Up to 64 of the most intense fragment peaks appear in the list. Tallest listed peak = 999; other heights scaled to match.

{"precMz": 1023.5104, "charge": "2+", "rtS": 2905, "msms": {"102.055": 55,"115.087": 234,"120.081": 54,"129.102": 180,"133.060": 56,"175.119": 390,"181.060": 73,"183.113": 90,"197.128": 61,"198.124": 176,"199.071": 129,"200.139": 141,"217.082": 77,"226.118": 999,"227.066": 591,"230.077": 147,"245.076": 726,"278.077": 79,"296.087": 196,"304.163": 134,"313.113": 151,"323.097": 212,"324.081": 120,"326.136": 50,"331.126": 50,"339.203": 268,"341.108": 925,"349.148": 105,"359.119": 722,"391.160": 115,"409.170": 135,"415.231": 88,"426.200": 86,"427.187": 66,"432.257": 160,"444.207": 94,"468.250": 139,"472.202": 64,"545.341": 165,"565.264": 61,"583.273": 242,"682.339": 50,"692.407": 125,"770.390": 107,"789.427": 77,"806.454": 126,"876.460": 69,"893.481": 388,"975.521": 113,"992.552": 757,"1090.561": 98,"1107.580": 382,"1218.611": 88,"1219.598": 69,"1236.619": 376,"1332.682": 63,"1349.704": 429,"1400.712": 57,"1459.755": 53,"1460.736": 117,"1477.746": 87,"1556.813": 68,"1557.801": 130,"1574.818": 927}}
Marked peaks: y1 +R (175.12) | y2 +E (304.16) | y3 +K (432.26) | y4 +L (545.34) | y5 +F (692.41) | y6 +N (806.45) | y7 +S (893.48) | y8 +V (992.55) | y9 +D (1107.58) | y10 +E (1236.62) | y11 +L (1349.70) | y13 +PQ (1574.82) | b2 +ED (245.08) | b3 +N (359.12) | b4 +I (472.20) | y3-NH3 (415.23) | y6-NH3 (789.43) | y7-NH3 (876.46) | y8-NH3 (975.52) | y9-NH3 (1090.56) | y10-H2O (1218.61) | y10-NH3 (1219.60) | y11-NH3 (1332.68) | y12-H2O (1459.76) | y12-NH3 (1460.74) | y13-H2O (1556.81) | y13-NH3 (1557.80) | b2-H2O (227.07) | b3-H2O (341.11) | a1 (102.06) | a2 (217.08) | a3 (331.13) | a4 (444.21) | internal-PQ-CO (198.12) | internal-PQ (226.12) | internal-DN (230.08) | internal-IPQ (339.20) | internal-SNF (349.15) | internal-PQLED (583.27) | internal-PQLEDV (682.34) | imm. F (120.08)
Shortlist:
1. EDNIPQLEDVSNFLKER (confidence 99%)
Modifications: none | Calculated mass: 2045.0065 Da | Order not fixed by the main ion series: E1-D2, P5-Q6

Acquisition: Recorded for this sample: run type: standard. MS2 fragmentation method: HCD. Material: synthetic peptides.